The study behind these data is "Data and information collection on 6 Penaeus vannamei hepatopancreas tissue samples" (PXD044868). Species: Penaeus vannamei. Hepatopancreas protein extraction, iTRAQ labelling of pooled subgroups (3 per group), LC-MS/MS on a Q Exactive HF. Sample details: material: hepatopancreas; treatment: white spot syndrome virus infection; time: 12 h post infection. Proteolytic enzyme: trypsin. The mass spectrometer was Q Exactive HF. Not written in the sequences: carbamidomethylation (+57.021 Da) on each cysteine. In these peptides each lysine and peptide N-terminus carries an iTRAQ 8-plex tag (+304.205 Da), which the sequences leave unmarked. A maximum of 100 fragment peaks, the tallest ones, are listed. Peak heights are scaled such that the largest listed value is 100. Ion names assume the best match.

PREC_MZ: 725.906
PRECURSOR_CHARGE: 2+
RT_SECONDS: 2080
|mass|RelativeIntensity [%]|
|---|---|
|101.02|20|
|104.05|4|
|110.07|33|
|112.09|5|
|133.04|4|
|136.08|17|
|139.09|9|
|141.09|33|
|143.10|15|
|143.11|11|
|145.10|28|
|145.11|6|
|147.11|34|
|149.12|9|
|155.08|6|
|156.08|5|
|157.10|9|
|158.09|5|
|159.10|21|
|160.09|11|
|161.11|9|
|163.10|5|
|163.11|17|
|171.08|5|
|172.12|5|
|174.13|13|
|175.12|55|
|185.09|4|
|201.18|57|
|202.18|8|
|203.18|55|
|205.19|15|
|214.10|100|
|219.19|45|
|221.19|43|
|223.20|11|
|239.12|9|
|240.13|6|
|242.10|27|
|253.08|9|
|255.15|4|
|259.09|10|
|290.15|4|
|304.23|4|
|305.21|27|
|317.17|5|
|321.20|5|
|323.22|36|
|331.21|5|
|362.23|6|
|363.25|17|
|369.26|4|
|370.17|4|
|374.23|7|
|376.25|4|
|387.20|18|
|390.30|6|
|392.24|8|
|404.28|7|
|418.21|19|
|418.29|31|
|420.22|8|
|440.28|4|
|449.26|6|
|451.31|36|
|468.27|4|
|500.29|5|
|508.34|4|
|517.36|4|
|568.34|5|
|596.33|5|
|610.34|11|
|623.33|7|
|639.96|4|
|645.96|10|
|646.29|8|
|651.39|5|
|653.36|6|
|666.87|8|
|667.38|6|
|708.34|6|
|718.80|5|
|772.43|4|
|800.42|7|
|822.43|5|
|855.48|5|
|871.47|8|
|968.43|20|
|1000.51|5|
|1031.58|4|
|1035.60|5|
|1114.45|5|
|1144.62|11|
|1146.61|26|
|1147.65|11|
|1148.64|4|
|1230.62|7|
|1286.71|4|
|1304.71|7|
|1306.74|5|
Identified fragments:
451.31,y1
305.21,cleaved tag
392.24,b1
871.47,b6
800.42,b5
449.26,b2
653.36,b4
1000.51,b7
651.39,y3
855.48,y5
568.34,a3
596.33,b3
Possible identities:
#1 SGFGFAEK, 80%
Observed mass: 1449.797 Da